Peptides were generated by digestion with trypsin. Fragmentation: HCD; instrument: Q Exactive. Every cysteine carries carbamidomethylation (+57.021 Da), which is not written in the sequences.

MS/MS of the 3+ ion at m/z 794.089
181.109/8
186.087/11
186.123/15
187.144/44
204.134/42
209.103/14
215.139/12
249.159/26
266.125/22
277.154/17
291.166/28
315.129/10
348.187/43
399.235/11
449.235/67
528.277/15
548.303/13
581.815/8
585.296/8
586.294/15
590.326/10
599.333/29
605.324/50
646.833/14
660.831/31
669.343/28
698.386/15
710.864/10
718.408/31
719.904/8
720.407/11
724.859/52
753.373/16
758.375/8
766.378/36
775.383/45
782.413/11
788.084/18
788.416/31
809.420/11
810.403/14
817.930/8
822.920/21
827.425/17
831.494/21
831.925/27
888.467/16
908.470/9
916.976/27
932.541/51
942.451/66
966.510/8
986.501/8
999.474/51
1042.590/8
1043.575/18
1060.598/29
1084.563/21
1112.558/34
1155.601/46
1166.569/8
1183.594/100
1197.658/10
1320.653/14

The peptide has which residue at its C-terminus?
Residue: lysine (K).

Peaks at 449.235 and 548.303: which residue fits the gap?
The gap comes to 99.068. The residue that fits is valine (V), residue mass 99.068.

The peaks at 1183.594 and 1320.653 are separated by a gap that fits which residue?
The difference is 137.059, which corresponds to histidine (H), residue mass 137.059.

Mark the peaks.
{"y2 +GK": 204.134, "y3 +S": 291.166, "y4 +G": 348.187, "y5 +T": 449.235, "y6 +V": 548.303, "y7 +G": 605.324, "y8 +L": 718.408, "y9 +L": 831.494, "y10 +T": 932.541, "y11 +Q": 1060.598, "y12 +H": 1197.658, "y12^2+": 599.333, "y15^2+ +GLA": 719.904, "b3 +RLE": 399.235, "b4 +E": 528.277, "b5 +G": 585.296, "b6 +L": 698.386, "b7 +E": 827.425, "b8 +D": 942.451, "b9 +G": 999.474, "b10 +L": 1112.558, "b11 +A": 1183.594, "b12 +H": 1320.653, "b12^2+": 660.831, "b13^2+ +Q": 724.859, "b14^2+ +T": 775.383, "b15^2+ +L": 831.925, "b16^2+ +L": 888.467, "b17^2+ +G": 916.976, "b18^2+ +V": 966.510, "y2-H2O": 186.123, "y11-H2O": 1042.590, "y11-NH3": 1043.575, "y12-H2O^2+": 590.326, "b7-H2O": 809.420, "b7-NH3": 810.403, "b11-NH3": 1166.569, "b14-H2O^2+": 766.378, "b15-H2O^2+": 822.920, "b17-NH3^2+": 908.470, "a10": 1084.563, "a11": 1155.601, "precursor-H2O^3+": 788.084, "precursor-NH3^3+": 788.416, "int. AH-CO": 181.109, "int. TL-CO": 187.144, "int. AH": 209.103, "int. TL": 215.139, "int. HQ": 266.125, "y15^2+ iso1": 720.407}

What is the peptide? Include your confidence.
RLEEGLEDGLAHQTLLGVTGSGK, almost certain

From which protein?
UvrABC system protein B (uvrB, P0A8F9), residues 23 to 45.